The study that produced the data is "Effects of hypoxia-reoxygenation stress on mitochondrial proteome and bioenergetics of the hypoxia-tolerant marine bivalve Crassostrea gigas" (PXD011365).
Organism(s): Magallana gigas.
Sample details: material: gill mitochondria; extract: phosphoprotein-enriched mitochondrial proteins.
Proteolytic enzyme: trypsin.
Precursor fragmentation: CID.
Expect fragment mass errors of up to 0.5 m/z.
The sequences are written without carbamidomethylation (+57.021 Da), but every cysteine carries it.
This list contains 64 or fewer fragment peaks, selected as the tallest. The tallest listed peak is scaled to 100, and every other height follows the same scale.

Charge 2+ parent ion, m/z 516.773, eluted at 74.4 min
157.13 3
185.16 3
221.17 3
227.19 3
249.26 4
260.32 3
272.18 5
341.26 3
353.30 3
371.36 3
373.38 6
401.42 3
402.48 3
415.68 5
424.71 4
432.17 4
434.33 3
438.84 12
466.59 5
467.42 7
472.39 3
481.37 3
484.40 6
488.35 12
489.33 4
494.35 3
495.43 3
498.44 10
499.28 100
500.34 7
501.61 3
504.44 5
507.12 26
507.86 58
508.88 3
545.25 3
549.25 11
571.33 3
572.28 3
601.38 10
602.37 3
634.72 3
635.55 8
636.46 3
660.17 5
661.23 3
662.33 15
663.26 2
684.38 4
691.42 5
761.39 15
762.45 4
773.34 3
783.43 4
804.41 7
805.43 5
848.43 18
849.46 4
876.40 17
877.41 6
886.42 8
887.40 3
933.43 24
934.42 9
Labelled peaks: 260.32 y(2), 373.38 y(3), 488.35 y(4), 601.38 y(5), 761.39 y(6), 876.40 y(7), 438.84 y(7)++, 933.43 y(8), 157.13 b(2), 272.18 b(3), 432.17 b(4), 545.25 b(5), 660.17 b(6), 773.34 b(7), 886.42 b(8), 507.86 parent-H2O++, 489.33 y(4) isotope, 602.37 y(5) isotope, 661.23 b(6) isotope, 762.45 y(6) isotope, 877.41 y(7) isotope, 887.40 b(8) isotope, 934.42 y(8) isotope
What it could be:
#1 VGDCIDLIK (confident)
Molecular formula: C44H77N11O15S | Bonds covered: 8 of 8 | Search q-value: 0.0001